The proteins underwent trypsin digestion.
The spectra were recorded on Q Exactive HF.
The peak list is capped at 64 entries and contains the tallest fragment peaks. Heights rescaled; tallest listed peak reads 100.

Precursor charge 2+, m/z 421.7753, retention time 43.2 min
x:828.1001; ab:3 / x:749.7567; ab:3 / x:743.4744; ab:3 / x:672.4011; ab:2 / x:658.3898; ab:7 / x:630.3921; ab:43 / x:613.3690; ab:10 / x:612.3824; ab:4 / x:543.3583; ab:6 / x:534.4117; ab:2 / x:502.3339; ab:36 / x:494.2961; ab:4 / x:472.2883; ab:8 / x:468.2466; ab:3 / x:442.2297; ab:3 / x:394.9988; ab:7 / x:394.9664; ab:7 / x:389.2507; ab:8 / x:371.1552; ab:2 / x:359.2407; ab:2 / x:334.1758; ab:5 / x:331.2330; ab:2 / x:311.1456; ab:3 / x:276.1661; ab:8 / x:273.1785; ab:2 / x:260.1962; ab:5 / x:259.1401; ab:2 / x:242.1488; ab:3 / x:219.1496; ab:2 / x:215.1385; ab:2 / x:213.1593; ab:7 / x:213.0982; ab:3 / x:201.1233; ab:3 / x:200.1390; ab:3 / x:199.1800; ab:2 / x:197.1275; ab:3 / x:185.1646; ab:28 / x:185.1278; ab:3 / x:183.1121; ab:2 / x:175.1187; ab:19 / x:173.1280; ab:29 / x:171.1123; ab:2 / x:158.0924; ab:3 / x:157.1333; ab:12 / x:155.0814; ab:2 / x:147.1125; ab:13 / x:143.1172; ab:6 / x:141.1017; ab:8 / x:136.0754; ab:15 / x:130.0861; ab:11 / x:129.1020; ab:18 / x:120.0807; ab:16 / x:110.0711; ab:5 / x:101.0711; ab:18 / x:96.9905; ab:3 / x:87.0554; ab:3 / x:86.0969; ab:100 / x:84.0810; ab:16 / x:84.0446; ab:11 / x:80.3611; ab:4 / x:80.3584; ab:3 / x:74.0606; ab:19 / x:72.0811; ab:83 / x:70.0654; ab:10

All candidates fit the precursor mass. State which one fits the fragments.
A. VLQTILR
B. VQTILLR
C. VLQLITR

Chosen: C (VLQLITR).

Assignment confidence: high, 99%
Peak identities: 72.0811 = immonium V; 74.0606 = immonium T; 84.0446 = immonium Q-NH3; 86.0969 = immonium L/I; 101.0711 = immonium Q; 158.0924 = y1-NH3; 175.1187 = y1; 185.1646 = a2; 197.1275 = internal-IT-H2O; 213.1593 = b2; 215.1385 = internal-IT; 242.1488 = internal-LQ; 259.1401 = y2-NH3; 276.1661 = y2; 389.2507 = y3; 502.3339 = y4; 612.3824 = y5-H2O; 613.3690 = y5-NH3; 630.3921 = y5; 743.4744 = y6